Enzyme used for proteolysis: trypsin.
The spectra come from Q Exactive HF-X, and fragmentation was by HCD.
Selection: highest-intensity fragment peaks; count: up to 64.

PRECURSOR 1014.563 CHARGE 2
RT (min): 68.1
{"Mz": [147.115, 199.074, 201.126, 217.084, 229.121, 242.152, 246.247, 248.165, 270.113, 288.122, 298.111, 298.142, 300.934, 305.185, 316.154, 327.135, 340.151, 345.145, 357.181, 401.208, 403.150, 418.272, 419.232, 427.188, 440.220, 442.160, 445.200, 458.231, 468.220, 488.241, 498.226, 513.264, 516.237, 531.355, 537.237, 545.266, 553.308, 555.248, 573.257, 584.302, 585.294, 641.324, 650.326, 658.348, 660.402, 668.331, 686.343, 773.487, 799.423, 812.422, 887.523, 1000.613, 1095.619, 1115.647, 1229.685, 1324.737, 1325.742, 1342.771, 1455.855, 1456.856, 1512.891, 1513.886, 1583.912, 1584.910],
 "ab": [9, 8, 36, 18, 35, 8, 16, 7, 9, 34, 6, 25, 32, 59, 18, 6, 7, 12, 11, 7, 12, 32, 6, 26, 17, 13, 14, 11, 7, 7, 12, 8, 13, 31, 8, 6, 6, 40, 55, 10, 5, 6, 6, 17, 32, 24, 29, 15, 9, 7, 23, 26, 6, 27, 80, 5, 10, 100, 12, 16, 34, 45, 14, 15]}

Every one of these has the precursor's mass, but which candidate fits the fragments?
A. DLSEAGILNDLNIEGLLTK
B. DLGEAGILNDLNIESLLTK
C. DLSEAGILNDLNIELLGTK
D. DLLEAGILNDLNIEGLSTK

Option: C; peptide: DLSEAGILNDLNIELLGTK. The counts of b and y ions that match are 20 for A, 3 for B, 22 for C and 3 for D.

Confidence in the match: 0.99
Fragment ions: 147.12 is y1 | 248.17 is y2 | 305.19 is y3 | 418.27 is y4 | 531.36 is y5 | 660.40 is y6 | 773.49 is y7 | 887.52 is y8 | 1000.61 is y9 | 1115.65 is y10 | 1229.69 is y11 | 1342.77 is y12 | 1455.86 is y13 | 1512.89 is y14 | 1583.91 is y15 | 229.12 is b2 | 316.15 is b3 | 445.20 is b4 | 516.24 is b5 | 573.26 is b6 | 686.34 is b7 | 799.42 is b8 | 1325.74 is y12-NH3 | 298.14 is b3-H2O | 427.19 is b4-H2O | 498.23 is b5-H2O | 555.25 is b6-H2O | 668.33 is b7-H2O | 201.13 is a2 | 488.24 is a5 | 545.27 is a6 | 658.35 is a7 | 199.07 is internal-SE-H2O | 217.08 is internal-SE | 242.15 is internal-AGI | 270.11 is internal-SEA-H2O | 288.12 is internal-SEA | 345.15 is internal-SEAG | 357.18 is internal-NIE | 401.21 is internal-LSEA | 1456.86 is y13 M+1 | 1513.89 is y14 M+1 | 1584.91 is y15 M+1